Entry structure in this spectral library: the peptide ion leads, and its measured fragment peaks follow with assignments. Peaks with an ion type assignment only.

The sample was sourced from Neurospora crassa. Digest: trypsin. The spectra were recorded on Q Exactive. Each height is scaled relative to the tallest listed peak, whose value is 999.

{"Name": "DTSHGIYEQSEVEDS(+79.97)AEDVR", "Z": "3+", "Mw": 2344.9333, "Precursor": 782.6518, "mz_values": [101.072, 102.056, 110.072, 136.076, 175.119, 189.088, 199.072, 217.082, 240.098, 258.110, 274.188, 293.113, 389.215, 441.170, 498.196, 518.260, 550.738, 583.286, 589.297, 611.282, 658.316, 773.345, 774.345, 902.388, 982.352, 1001.453, 1031.448, 1100.467, 1247.533], "intensity_values": [134, 261, 186, 247, 425, 64, 128, 178, 101, 63, 999, 101, 170, 87, 261, 143, 60, 139, 101, 325, 156, 352, 361, 274, 62, 159, 89, 77, 60], "ion": ["immonium Q", "immonium E", "immonium H", "immonium Y", "y1", "a2", "b2-18", "b2", "internal-EQ-18", "internal-EQ", "y2", "internal-YE", "y3", "b4", "b5", "y4", "b10-18(2+)", "a6", "y5", "b6", "y6-98", "y7-98", "b7", "y8-98", "y8-18", "y9-98", "b9", "b10-18", "b11"]}
Match probability: 0.99

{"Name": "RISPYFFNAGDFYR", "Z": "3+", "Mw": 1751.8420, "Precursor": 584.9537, "mz_values": [112.088, 120.081, 136.076, 158.093, 175.120, 186.088, 262.119, 321.156, 338.182, 357.226, 468.228, 485.253, 589.348, 600.276, 617.342, 657.300, 728.337, 736.416, 764.411, 825.355, 842.381, 883.482, 911.477, 972.421, 989.447, 1025.519], "intensity_values": [18, 999, 100, 51, 130, 23, 46, 43, 37, 75, 17, 155, 157, 35, 259, 128, 104, 208, 196, 69, 103, 65, 46, 39, 28, 18], "ion": ["immonium R-17", "immonium F", "immonium Y", "y1-17", "y1", "internal-NA", "internal-FN", "y2-17", "y2", "b3", "y3-17", "y3", "a5", "y4", "b5", "y5", "y6", "a6", "b6", "y7-17", "y7", "a7", "b7", "y8-17", "y8", "b8"]}
Match probability: 0.99

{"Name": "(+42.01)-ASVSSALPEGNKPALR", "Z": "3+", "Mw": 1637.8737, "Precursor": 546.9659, "mz_values": [114.055, 131.082, 157.061, 159.077, 159.113, 175.072, 175.119, 183.077, 187.108, 199.108, 201.088, 227.103, 228.098, 246.109, 256.130, 272.161, 274.140, 282.145, 300.155, 369.177, 378.230, 398.167, 433.747, 442.751, 456.295, 482.761, 491.279, 526.260, 584.388, 670.371, 698.428, 755.453, 884.500, 963.535, 964.522, 981.549], "intensity_values": [23, 24, 145, 68, 353, 23, 182, 192, 113, 122, 186, 90, 539, 302, 68, 78, 55, 210, 82, 48, 49, 52, 26, 55, 329, 28, 645, 60, 72, 59, 47, 287, 136, 25, 49, 999], "ion": ["b1", "internal-SA-28", "internal-SS-18", "internal-SA", "internal-SV-28", "internal-SS", "y1", "b2-18", "internal-SV", "internal-PE-28", "b2", "internal-PE", "internal-SSA-18", "internal-SSA", "internal-SVS-18", "a3", "internal-SVS", "b3-18", "b3", "b4-18", "y7(2+)", "internal-PEGN", "y8-18(2+)", "y8(2+)", "y4", "y9-17(2+)", "y9(2+)", "internal-PEGNK", "y5", "y13(2+)", "y6", "y7", "y8", "y9-18", "y9-17", "y9"]}
Match probability: 0.99

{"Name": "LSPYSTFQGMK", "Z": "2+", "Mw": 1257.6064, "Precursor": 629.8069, "mz_values": [101.072, 104.053, 120.081, 129.103, 130.087, 136.076, 147.113, 157.097, 173.129, 185.093, 189.087, 201.124, 261.124, 276.136, 335.175, 348.155, 445.224, 446.206, 463.234, 521.238, 529.752, 610.303, 711.349, 781.355, 798.381, 943.434, 961.448], "intensity_values": [31, 110, 132, 204, 55, 338, 225, 47, 313, 92, 62, 146, 241, 37, 237, 135, 36, 156, 137, 44, 97, 188, 148, 57, 999, 46, 530], "ion": ["immonium Q", "immonium M", "immonium F", "y1-18", "y1-17", "immonium Y", "y1", "internal-SP-28", "a2", "internal-SP", "internal-ST", "b2", "y2-17", "internal-FQ", "y3", "internal-SPY", "y4-18", "y4-17", "y4", "y9-17(2+)", "y9(2+)", "y5", "y6", "y7-17", "y7", "y8-18", "y8"]}
Match probability: 0.99